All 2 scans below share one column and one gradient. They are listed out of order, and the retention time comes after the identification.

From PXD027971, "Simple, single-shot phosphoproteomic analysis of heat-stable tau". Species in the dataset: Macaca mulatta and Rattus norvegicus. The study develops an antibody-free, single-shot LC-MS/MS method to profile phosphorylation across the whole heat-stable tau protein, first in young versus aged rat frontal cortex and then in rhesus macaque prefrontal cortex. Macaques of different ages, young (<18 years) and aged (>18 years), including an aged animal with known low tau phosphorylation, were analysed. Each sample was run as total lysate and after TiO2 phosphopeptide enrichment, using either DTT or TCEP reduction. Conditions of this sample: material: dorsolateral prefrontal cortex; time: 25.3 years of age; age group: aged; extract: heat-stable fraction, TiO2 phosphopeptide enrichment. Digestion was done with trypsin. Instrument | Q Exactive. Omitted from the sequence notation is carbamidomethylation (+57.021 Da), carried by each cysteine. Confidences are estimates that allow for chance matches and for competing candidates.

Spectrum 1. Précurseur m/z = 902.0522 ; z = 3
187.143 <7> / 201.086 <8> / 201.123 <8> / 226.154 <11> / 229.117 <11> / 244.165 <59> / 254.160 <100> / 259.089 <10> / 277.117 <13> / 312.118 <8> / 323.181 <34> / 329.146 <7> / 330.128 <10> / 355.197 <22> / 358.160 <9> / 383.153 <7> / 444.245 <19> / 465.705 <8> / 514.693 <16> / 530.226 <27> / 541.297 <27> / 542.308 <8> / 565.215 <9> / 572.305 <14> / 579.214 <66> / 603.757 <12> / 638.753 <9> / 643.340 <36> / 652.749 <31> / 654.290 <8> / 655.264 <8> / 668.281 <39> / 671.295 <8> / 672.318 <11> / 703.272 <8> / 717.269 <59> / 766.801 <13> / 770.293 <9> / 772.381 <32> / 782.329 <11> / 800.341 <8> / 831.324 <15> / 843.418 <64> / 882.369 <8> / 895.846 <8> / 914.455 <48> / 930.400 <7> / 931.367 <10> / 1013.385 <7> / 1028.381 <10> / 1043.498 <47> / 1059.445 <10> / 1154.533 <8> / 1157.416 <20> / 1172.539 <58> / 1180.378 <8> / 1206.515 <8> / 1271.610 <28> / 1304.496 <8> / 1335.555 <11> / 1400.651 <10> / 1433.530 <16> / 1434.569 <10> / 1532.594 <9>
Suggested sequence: RPS[Phospho]PHDEEEFEVEEAAEAQAEPK
Est. probability: 99%
Interpreted peaks:
  244.165 y2+
  444.245 y4+
  572.305 y5+
  643.340 y6+
  772.381 y7+
  843.418 y8+
  914.455 y9+
  1043.498 y10+
  1172.539 y11+
  1271.610 y12+
  1400.651 y13+
  254.160 b2+
  655.264 b5+
  770.293 b6+
  1028.381 b8+
  514.693 b8++
  1157.416 b9+
  579.214 b9++
  1304.496 b10+
  652.749 b10++
  1433.530 b11+
  717.269 b11++
  1532.594 b12+
  766.801 b12++
  831.324 b13++
  895.846 b14++
  931.367 b15++
  226.154 y2-H2O+
  355.197 y3-H2O+
  1154.533 y11-H2O+
  323.181 b3-H3PO4+
  672.318 b6-H3PO4+
  930.400 b8-H3PO4+
  465.705 b8-H3PO4++
  1059.445 b9-H3PO4+
  530.226 b9-H3PO4++
  1206.515 b10-H3PO4+
  603.757 b10-H3PO4++
  1335.555 b11-H3PO4+
  668.281 b11-H3PO4++
  782.329 b13-H3PO4++
  882.369 b15-H3PO4++
  201.086 int(EA)
  201.123 int(EV-CO)
  229.117 int(EV)
  277.117 int(EF)
  312.118 int(EEA-H2O)
  329.146 int(EAQ)
  330.128 int(EEA)
  358.160 int(EVE)
Retention time: 118.9 min

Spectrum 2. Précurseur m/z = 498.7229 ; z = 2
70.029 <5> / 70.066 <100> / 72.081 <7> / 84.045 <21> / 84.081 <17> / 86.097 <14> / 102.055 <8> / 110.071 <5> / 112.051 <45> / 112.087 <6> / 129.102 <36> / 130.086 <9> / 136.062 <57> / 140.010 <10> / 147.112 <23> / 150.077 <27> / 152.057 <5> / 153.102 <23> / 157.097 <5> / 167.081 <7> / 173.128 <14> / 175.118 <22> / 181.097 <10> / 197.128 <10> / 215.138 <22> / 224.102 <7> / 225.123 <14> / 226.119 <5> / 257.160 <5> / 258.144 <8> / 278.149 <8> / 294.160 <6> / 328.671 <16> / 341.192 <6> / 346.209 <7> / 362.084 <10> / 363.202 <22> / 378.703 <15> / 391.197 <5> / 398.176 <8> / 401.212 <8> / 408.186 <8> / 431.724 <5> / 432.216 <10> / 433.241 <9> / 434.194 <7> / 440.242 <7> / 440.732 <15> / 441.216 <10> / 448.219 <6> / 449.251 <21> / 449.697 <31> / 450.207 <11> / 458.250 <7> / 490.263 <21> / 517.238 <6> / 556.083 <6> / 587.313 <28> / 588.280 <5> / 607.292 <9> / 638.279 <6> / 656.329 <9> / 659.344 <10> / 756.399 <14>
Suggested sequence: ELS[Phospho]PGSAQK
Est. probability: 99%
Interpreted peaks:
  147.112 y1+
  346.209 y3+
  433.241 y4+
  490.263 y5+
  587.313 y6+
  294.160 y6++
  434.194 y8++
  129.102 y1-H2O+
  130.086 y1-NH3+
  257.160 y2-H2O+
  258.144 y2-NH3+
  656.329 y7-H3PO4+
  328.671 y7-H3PO4++
  225.123 b2-H2O+
  102.055 a1+
  215.138 a2+
  70.066 immonium P
  84.045 immonium E-H2O
  84.081 immonium K-NH3
  86.097 immonium L/I
Retention time: 30.6 min